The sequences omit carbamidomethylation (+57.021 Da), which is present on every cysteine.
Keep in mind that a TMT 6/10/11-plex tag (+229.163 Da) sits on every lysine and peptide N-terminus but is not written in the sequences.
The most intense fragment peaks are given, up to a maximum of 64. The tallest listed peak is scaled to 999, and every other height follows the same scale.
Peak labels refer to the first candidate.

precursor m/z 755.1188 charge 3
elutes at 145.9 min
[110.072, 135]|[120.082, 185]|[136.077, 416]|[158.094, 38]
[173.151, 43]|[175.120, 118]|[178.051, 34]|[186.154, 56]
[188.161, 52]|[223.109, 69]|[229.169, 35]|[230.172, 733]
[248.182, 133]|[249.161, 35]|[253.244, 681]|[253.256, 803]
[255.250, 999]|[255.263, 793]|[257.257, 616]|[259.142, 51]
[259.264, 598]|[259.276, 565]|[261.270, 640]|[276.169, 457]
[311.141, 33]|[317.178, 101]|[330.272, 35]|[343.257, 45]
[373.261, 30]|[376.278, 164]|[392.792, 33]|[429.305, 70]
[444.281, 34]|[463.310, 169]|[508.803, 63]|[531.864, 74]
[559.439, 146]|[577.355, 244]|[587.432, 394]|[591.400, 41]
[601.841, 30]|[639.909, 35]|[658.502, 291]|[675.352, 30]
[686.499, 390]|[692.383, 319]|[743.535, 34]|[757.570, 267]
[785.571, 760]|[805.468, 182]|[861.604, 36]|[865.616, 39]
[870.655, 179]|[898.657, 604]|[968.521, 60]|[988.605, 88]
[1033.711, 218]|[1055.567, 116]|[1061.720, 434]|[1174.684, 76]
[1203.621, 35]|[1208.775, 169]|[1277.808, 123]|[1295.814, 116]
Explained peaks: {"376.278": "y1 +K", "463.310": "y2 +S", "577.355": "y3 +N", "692.383": "y4 +D", "805.468": "y5 +L", "1055.567": "y7 +SY", "587.432": "b1 +K", "686.499": "b2 +V", "785.571": "b3 +V", "898.657": "b4 +L", "1061.720": "b5 +Y", "1295.814": "b7 +FS", "675.352": "y4-17", "1277.808": "b7-18", "559.439": "a1", "658.502": "a2", "757.570": "a3", "870.655": "a4", "120.082": "imm(F)", "136.077": "imm(Y)", "230.172": "tag ion"}
Peptide call: KVVLYFSYLDNSK 0.99
Mods: only the fixed ones; Error: +5.0 ppm; Explained intensity: 43%; Bonds covered: 12 of 12; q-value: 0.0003; Neutral mass: 2262.335 Da; Stretches of unproven order: none

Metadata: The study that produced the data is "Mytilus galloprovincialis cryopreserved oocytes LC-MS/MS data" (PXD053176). The sample analysed here came from Mytilus galloprovincialis. Sample conditions: material: oocytes; multiplexed conditions: seawater control, DMSO 1.5 M, ethylene glycol 1.5 M, each cryoprotectant with flash freezing or monitored slow freezing; fraction: 8. Enzyme used for proteolysis: trypsin. Data acquired on LTQ Orbitrap Elite.